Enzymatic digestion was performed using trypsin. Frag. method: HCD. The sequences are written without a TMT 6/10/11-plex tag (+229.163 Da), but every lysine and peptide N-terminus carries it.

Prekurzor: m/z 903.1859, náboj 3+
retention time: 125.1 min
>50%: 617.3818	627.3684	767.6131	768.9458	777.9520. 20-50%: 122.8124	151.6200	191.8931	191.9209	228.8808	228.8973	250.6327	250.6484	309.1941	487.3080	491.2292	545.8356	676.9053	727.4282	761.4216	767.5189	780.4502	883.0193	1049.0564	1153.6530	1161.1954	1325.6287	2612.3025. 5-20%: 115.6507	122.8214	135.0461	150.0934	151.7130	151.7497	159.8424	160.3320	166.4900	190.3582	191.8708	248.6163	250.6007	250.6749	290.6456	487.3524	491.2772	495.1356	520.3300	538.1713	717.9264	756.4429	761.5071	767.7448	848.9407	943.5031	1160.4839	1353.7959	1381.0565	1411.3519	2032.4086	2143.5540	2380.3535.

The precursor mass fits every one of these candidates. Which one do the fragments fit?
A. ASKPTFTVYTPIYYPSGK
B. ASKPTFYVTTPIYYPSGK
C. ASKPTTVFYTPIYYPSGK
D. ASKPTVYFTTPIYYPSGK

B. The b and y ions that match come to 10 for A, 12 for B, 9 for C and 10 for D.

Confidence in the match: 99%
Labelled peaks:
309.1941  y4++
520.3300  y3
545.8356  b6++
617.3818  y4
627.3684  b7++
676.9053  b8++
727.4282  b9++
768.9458  b10-H2O++
777.9520  b10++
780.4502  y5
883.0193  b12++
943.5031  y6
1153.6530  y8